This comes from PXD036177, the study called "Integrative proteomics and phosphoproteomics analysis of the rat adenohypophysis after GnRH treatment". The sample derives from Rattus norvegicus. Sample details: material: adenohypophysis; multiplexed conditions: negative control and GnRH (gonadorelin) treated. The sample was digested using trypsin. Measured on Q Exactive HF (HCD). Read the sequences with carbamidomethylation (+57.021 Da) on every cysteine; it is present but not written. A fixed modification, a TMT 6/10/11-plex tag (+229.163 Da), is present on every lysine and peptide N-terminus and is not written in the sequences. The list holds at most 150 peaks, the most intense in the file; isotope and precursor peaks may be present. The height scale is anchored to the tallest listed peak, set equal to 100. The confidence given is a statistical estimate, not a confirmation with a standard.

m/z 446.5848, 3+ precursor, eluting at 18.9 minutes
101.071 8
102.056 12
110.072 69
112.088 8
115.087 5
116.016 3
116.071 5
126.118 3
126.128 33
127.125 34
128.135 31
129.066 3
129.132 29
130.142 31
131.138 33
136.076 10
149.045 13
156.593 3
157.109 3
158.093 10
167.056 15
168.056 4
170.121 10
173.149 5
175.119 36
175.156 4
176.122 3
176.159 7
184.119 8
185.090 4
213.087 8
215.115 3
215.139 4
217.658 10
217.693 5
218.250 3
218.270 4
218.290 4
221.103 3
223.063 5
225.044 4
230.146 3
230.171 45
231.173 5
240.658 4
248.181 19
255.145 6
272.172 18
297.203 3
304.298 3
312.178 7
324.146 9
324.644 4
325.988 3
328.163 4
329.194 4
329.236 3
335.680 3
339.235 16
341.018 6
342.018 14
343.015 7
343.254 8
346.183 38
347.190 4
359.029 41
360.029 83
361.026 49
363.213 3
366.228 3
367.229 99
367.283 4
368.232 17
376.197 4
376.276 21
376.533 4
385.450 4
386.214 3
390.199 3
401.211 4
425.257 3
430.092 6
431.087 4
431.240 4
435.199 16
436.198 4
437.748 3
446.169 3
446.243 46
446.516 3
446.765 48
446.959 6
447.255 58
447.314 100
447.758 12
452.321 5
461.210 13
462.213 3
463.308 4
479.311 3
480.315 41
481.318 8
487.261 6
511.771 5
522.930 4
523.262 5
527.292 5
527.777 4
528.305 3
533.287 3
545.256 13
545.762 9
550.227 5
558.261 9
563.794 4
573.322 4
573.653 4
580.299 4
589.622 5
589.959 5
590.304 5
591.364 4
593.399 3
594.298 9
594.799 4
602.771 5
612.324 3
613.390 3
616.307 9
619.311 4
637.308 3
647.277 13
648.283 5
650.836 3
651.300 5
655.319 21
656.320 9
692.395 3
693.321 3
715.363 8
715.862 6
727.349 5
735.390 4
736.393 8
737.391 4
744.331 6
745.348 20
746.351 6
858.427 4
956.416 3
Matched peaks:
102.06	Imm-E
110.07	Imm-H
112.09	Imm-R-NH3
126.12	reporter
126.13	reporter
127.13	reporter
128.14	reporter
129.13	reporter
130.14	reporter
131.14	reporter
157.11	y1-H2O
158.09	y1-NH3
175.12	y1
176.12	y1 isotope
184.12	b1++
230.17	tag ion
231.17	tag ion isotope
240.66	b2++
255.15	y2-NH3
272.17	y2
297.20	b3++
339.24	a1
367.23	b1
368.23	b1 isotope
386.21	y3
452.32	a2
480.32	b2
481.32	b2 isotope
487.26	y4
593.40	b3
616.31	y5
745.35	y6
746.35	y6 isotope
858.43	y7
Proposed peptide: HLLEQ(deam)TNPR - 85%; else HLLEQTN(deam)PR - 10%
Modified residues: deamidation on Q5 | Error: +1.8 ppm | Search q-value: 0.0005 | From protein: Methylthioribose-1-phosphate isomerase (Mri1, Q5HZE4) | Residues: 150-158 | Observed mass: 1336.733 Da